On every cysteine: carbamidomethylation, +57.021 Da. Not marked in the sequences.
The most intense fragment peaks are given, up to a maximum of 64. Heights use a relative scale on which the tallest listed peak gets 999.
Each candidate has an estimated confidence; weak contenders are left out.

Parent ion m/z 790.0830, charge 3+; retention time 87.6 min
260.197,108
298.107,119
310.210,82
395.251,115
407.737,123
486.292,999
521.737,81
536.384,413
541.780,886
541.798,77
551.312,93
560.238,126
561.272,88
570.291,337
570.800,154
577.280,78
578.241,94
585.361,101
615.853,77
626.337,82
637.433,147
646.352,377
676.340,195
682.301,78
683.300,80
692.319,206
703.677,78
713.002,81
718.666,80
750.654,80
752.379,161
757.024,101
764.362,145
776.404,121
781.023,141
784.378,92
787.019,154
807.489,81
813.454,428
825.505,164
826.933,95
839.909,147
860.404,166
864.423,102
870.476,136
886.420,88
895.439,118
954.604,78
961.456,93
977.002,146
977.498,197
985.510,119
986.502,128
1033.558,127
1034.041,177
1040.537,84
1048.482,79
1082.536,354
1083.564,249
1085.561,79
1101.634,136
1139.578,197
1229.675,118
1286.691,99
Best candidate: LPVILTTSFEQGPN[Deamidated]GPMVPELK [70%]; or LPVILTTSFEQGPN[Deamidated]GPMVPEIK [30%]
The sequence fits with Ile and with Leu.
Measured neutral mass: 2367.227 Da
Peaks accounted for (first sequence):
y2: 260.197
b3: 310.210
y4: 486.292
b5: 536.384
y10 2+: 541.780
y11 2+: 570.291
y5: 585.361
b6: 637.433
b8-H2O: 807.489
y7: 813.454
b8: 825.505
y8: 870.476
y9: 985.510
b10: 1101.634
y11: 1139.578
b11: 1229.675
b12: 1286.691

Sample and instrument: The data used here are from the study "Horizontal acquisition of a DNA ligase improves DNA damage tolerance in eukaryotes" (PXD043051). Taxonomy: Adineta vaga. The sample: material: whole animal soluble protein extract. Proteolysis: trypsin. Acquisition was done on timsTOF Pro.